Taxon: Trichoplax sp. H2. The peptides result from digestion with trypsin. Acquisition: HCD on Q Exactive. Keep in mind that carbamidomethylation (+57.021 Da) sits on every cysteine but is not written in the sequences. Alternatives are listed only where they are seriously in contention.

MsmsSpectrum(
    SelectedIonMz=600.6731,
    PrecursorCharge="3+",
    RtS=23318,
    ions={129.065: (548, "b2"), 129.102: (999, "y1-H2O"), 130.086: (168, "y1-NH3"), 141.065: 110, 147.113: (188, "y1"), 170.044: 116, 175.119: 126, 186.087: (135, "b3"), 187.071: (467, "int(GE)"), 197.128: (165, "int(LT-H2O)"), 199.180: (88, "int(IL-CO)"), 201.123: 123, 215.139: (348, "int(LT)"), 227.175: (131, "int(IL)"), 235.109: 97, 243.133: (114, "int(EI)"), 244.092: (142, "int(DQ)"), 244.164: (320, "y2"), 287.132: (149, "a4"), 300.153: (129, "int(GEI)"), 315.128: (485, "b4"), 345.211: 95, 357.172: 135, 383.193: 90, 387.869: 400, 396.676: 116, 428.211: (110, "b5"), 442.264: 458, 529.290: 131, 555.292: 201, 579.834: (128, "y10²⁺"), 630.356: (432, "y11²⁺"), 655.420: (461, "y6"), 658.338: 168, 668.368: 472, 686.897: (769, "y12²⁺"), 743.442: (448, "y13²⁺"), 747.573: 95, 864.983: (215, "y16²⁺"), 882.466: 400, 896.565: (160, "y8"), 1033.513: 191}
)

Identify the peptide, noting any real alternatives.
AGGEILTFDQLALRAPK
P(correct): 0.99

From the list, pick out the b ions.
b2, b3, b4 and b5.

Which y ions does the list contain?
y1, y2, y6, y8, y10, y11, y12, y13 and y16.